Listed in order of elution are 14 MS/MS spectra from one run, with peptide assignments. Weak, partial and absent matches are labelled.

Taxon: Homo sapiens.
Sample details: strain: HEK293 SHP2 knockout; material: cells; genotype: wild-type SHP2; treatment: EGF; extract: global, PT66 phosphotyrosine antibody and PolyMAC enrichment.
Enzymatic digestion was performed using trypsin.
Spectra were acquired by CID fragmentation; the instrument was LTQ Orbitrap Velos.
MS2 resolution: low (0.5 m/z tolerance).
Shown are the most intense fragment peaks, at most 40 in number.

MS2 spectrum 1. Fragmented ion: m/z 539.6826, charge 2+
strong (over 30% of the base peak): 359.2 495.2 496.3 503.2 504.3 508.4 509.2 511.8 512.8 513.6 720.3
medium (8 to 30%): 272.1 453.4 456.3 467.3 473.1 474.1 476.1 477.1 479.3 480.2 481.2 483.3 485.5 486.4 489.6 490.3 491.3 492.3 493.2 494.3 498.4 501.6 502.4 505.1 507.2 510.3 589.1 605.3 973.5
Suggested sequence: DY(+79.97)DDMSPR (90%)
Chemical formula: C40H60N11O20PS; Intensity explained: 17%; Bonds covered: 4 of 7; Protein match: Heterogeneous nuclear ribonucleoprotein K (HNRNPK, P61978); Measured neutral mass: 1077.351 Da
Fragment assignments: 272.1 = y2 | 359.2 = y3 or b2 | 456.3 = b3-H2O | 474.1 = b3 | 490.3 = y4 | 589.1 = b4 | 605.3 = y5 | 720.3 = y6

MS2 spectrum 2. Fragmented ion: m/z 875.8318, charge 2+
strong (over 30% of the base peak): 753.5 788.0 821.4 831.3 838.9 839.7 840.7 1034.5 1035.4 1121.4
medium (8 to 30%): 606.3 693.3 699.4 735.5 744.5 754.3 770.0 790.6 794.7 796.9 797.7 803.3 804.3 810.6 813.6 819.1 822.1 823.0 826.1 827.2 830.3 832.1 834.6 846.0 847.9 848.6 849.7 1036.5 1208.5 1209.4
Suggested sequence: ASSPAESSPEDSGY(+79.97)MR (95%)
Chemical formula: C67H104N19O32PS; Intensity explained: 38%; Bonds covered: 8 of 15; Protein match: Insulin receptor substrate 2 (IRS2, Q9Y4H2); Measured neutral mass: 1749.649 Da
Fragment assignments: 606.3 = y4 | 693.3 = y5 | 699.4 = b8-H2O | 753.5 = y13++ | 796.9 = y14++ | 840.7 = y15++ | 1034.5 = y8 | 1035.4 = y8 isotope | 1121.4 = y9 | 1208.5 = y10 | 1209.4 = y10 isotope

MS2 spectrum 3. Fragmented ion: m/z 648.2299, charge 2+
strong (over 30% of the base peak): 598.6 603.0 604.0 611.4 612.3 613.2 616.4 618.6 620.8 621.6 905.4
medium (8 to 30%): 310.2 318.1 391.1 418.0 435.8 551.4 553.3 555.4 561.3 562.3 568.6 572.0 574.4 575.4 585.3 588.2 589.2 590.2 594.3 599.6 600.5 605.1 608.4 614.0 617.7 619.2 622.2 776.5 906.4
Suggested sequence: Y(+79.97)M(+15.99)EDSTYYK (90%)
Chemical formula: C54H75N10O23PS; Intensity explained: 13%; Bonds covered: 4 of 8; Protein match: Focal adhesion kinase 1 (PTK2, Q05397); Measured neutral mass: 1294.445 Da
Fragment assignments: 310.2 = y2 | 391.1 = b2 | 574.4 = y4 | 776.5 = y6 | 905.4 = y7 | 906.4 = y7 isotope

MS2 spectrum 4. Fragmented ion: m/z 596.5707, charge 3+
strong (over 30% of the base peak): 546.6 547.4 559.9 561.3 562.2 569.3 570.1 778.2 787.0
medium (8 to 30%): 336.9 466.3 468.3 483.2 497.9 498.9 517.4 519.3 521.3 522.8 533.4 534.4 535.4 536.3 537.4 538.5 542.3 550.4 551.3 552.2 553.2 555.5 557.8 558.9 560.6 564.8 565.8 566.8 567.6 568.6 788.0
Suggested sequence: not identified
Measured neutral mass: 1786.690 Da

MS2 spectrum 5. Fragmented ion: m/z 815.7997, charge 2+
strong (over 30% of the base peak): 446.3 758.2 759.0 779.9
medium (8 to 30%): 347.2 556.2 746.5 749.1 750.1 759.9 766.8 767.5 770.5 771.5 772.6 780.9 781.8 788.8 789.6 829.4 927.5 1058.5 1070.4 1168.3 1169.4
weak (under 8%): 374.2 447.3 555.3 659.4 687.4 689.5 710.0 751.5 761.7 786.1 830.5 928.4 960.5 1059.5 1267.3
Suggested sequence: QADEEMT(+79.97)GY(+79.97)VATR (99%)
Chemical formula: C60H97N17O30P2S; Intensity explained: 37%; Bonds covered: 6 of 12; Protein match: Mitogen-activated protein kinase 11 (MAPK11, Q15759); Measured neutral mass: 1629.585 Da
Fragment assignments: 347.2 = y3 | 446.3 = y4 | 447.3 = y4 isotope | 555.3 = b5-H2O | 556.2 = b5-NH3 | 687.4 = b6-NH3 | 689.5 = y5 | 746.5 = y6 | 766.8 = precursor-H3PO4++ | 829.4 = y7-H3PO4 | 830.5 = y7-H3PO4 isotope | 927.5 = y7 | 928.4 = y7 isotope | 960.5 = y8-H3PO4 | 1058.5 = y8 | 1059.5 = y8 isotope | 1168.3 = b9-NH3 | 1169.4 = b9-NH3 isotope | 1267.3 = b10-NH3

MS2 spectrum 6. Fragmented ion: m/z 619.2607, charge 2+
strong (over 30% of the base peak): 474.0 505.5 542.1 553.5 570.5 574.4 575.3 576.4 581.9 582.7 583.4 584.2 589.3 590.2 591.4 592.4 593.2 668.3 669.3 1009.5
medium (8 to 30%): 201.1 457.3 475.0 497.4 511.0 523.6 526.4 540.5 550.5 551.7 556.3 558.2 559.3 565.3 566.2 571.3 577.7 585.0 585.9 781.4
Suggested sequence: DINNIDY(+79.97)YK (70%); else DINNIDYY(+79.97)K (25%)
Protein match: Fibroblast growth factor receptor 2 (FGFR2, P21802); Measured neutral mass: 1236.507 Da
Fragment assignments for the first candidate: 201.1 = a2 | 457.3 = b4 | 505.5 = y7++ | 553.5 = y3 | 570.5 = b5 | 571.3 = b5 isotope | 668.3 = y4 | 669.3 = y4 isotope | 781.4 = y5 | 1009.5 = y7

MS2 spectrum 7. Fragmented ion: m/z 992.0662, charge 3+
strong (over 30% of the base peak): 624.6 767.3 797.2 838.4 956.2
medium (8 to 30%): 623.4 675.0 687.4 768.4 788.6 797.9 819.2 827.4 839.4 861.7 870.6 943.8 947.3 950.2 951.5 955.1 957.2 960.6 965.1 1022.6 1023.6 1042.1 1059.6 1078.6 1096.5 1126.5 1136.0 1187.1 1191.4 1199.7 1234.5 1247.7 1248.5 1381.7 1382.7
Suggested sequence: SSSSNLGADDGY[+79.9663]M[+15.9949]PM[+15.9949]TPGAALAGSGSGSC[+58.0055]R (85%); else none of these (15%)
Protein match: Insulin receptor substrate 2 (IRS2, Q9Y4H2); Measured neutral mass: 2973.177 Da
Fragment assignments: 624.6 = y6 | 687.4 = b8-NH3 | 797.2 = y17++ | 1059.6 = b21-H2O++ | 1078.6 = y21++ | 1136.0 = y22++ | 1234.5 = b12 | 1381.7 = b13 | 1382.7 = b13 isotope

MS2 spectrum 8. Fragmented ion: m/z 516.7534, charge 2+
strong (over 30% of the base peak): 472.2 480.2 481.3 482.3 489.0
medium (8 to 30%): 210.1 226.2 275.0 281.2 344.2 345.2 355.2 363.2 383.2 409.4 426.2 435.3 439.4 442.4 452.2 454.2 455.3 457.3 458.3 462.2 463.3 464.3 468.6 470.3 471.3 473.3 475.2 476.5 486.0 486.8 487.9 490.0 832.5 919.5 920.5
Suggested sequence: ISY(+79.97)LLTDK (40%); else IS(+79.97)YLLTDK (15%); else none of these (45%)
Measured neutral mass: 1031.492 Da
Fragment assignments for the first candidate: 345.2 = y3-H2O | 363.2 = y3 | 426.2 = b3-H2O | 476.5 = y4 | 832.5 = y6 | 919.5 = y7 | 920.5 = y7 isotope

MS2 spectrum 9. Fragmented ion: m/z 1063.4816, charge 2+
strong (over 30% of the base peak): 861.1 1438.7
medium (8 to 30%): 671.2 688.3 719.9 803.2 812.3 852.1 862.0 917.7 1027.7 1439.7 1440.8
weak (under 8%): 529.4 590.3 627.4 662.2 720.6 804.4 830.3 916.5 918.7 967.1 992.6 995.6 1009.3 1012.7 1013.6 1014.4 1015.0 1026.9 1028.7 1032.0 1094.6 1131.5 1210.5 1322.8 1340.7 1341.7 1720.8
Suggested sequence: EYIPGQPPLSQSSDSS(+79.97)PTR (50%); else EYIPGQPPLSQSSDS(+79.97)SPTR (15%); else EYIPGQPPLSQSS(+79.97)DSSPTR (10%); else EYIPGQPPLSQS(+79.97)SDSSPTR (10%); else none of these (15%)
Protein match: Bifunctional glutamate/proline--tRNA ligase (EPRS1, P07814); Measured neutral mass: 2124.949 Da
Fragment assignments for the first candidate: 529.4 = y5-H3PO4 | 627.4 = y5 | 688.3 = b6 | 719.9 = y13++ | 852.1 = y16-H2O++ | 861.1 = y16++ | 916.5 = y8 | 917.7 = y17++ | 995.6 = b9 | 1131.5 = y10 | 1210.5 = b11 | 1340.7 = y13-H3PO4 | 1438.7 = y13 | 1439.7 = y13 isotope | 1720.8 = y16

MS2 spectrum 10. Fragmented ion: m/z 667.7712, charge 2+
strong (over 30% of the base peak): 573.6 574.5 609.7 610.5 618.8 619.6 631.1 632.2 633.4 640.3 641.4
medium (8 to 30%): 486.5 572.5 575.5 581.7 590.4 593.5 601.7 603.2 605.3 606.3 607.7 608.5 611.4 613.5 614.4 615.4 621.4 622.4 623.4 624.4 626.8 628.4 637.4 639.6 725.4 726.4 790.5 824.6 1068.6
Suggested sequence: no reliable match
Measured neutral mass: 1333.528 Da

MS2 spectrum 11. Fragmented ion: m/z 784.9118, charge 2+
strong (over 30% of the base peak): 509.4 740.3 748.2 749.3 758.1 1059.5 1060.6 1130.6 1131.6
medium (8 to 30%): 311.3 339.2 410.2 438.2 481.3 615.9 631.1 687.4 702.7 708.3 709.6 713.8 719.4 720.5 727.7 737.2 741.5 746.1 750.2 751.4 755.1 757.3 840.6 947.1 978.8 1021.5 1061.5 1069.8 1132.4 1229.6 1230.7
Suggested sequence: S(+79.97)LKTYGVSFFLVK (35%); else SLKT(+79.97)YGVSFFLVK (25%); else none of these (40%)
Measured neutral mass: 1567.809 Da
Fragment assignments for the first candidate: 311.3 = b3-H3PO4 | 740.3 = y6 | 741.5 = y6 isotope | 1059.5 = y9 | 1060.6 = y9 isotope

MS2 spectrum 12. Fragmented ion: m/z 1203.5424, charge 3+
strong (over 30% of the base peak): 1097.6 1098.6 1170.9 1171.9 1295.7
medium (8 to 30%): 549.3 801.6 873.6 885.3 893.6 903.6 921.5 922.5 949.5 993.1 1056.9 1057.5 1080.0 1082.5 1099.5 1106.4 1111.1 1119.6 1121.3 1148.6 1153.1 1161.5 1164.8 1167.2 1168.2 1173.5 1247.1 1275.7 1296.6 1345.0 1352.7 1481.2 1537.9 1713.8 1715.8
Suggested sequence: no peptide assigned
Measured neutral mass: 3607.605 Da

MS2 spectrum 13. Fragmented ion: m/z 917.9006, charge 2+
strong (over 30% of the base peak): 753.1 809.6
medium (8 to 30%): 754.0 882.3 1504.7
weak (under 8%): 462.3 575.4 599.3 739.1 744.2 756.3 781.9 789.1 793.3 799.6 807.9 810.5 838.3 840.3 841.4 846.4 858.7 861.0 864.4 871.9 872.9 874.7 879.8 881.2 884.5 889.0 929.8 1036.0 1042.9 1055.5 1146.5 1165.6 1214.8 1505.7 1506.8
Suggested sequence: no peptide assigned
Measured neutral mass: 1833.787 Da

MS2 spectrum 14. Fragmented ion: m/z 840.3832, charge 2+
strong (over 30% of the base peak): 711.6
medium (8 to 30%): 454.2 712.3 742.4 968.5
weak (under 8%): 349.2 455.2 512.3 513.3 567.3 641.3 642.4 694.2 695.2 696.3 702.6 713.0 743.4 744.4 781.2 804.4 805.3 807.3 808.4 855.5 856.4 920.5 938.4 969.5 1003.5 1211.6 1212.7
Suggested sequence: EEPIY(+79.97)IITEYMAK (99%)
Chemical formula: C74H115N14O26PS; Intensity explained: 79%; Bonds covered: 8 of 12; Protein match: Tyrosine-protein kinase Lyn (LYN, P07948); Measured neutral mass: 1678.752 Da
Fragment assignments: 349.2 = y3 | 512.3 = y4 | 513.3 = y4 isotope | 641.3 = y5 | 642.4 = y5 isotope | 694.2 = b5-H2O | 711.6 = y11++ | 742.4 = y6 | 743.4 = y6 isotope | 807.3 = b6-H2O | 808.4 = b6-H2O isotope | 855.5 = y7 | 856.4 = y7 isotope | 920.5 = b7-H2O | 938.4 = b7 | 968.5 = y8 | 969.5 = y8 isotope | 1211.6 = y9 | 1212.7 = y9 isotope